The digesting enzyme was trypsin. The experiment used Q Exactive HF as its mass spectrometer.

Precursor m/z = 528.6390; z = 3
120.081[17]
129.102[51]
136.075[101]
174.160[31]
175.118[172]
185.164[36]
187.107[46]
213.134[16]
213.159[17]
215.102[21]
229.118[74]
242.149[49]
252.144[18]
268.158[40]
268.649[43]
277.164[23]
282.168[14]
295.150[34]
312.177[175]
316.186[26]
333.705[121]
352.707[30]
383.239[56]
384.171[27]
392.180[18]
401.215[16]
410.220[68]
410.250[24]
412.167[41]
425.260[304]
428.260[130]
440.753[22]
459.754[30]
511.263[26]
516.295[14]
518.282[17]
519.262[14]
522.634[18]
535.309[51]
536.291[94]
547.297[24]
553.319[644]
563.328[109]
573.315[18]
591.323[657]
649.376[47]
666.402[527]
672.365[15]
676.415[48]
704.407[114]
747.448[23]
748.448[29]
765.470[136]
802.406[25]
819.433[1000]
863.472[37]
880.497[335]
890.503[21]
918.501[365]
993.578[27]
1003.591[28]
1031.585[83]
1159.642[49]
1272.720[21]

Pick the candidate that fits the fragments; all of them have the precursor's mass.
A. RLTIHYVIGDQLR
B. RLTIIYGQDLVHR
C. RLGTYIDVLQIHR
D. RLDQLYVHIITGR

C
Count the b and y ions that match: 1 for A, 3 for B, 25 for C and 1 for D.

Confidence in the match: 99%
Fragment matches: b7 = 819.433, b5 = 591.323, y4 = 553.319, y5 = 666.402, b8 = 918.501, y7 = 880.497, y3 = 425.260, y2 = 312.177, y1 = 175.118, y6 = 765.470, b4 = 428.260, y5++ = 333.705, b6 = 704.407, a5 = 563.328, imm. Y = 136.075, y4-NH3 = 536.291, b9 = 1031.585, internal-ID = 229.118, b7++ = 410.220, y6++ = 383.239, y4-H2O = 535.309, b10 = 1159.642, internal-LQ = 242.149, a6 = 676.415, y5-NH3 = 649.376, internal-DV-CO = 187.107, y4-NH3++ = 268.649, y7-NH3 = 863.472, internal-VL-CO = 185.164, y2-NH3 = 295.150, b8++ = 459.754, b6++ = 352.707, y6-NH3 = 748.448, a9 = 1003.591, y8 = 993.578, b7-NH3 = 802.406, b4-H2O = 410.250, y4++ = 277.164, y7++ = 440.753, b11 = 1272.720, a8 = 890.503, internal-DV = 215.102, b5-H2O = 573.315, internal-YID = 392.180, prec-H2O+++ = 522.634, internal-VL = 213.159, b7-H2O++ = 401.215, y3++ = 213.134, b9++ = 516.295